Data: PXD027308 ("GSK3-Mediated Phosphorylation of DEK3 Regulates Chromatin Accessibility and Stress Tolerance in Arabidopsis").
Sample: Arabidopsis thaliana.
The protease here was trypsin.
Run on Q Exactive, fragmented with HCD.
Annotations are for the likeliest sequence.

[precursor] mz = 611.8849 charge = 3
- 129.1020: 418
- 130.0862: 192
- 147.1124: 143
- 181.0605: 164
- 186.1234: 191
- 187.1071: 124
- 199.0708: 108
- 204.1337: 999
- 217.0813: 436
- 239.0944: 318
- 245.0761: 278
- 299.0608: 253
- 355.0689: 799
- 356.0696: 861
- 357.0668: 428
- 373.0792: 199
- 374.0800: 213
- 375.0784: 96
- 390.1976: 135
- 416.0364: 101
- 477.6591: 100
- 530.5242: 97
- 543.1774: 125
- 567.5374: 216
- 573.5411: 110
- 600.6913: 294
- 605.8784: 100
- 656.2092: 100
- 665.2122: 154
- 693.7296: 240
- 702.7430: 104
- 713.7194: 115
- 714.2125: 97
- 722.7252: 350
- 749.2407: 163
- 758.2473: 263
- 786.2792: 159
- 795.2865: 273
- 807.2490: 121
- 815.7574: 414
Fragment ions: 147.11 (y1), 204.13 (y2), 390.20 (y4), 702.74 (y13++), 795.29 (y15++), 530.52 (y15+++), 573.54 (y16+++), 245.08 (b2), 129.10 (y1-H2O), 130.09 (y1-NH3), 186.12 (y2-H2O), 187.11 (y2-NH3), 786.28 (y15-H2O++), 217.08 (a2), 605.88 (parent-H2O+++)
Possible sequences:
1. DEGQAEATNMDEDADGK with a calcium ion in place of two protons (+37.947 Da); the site is not settled, 0.40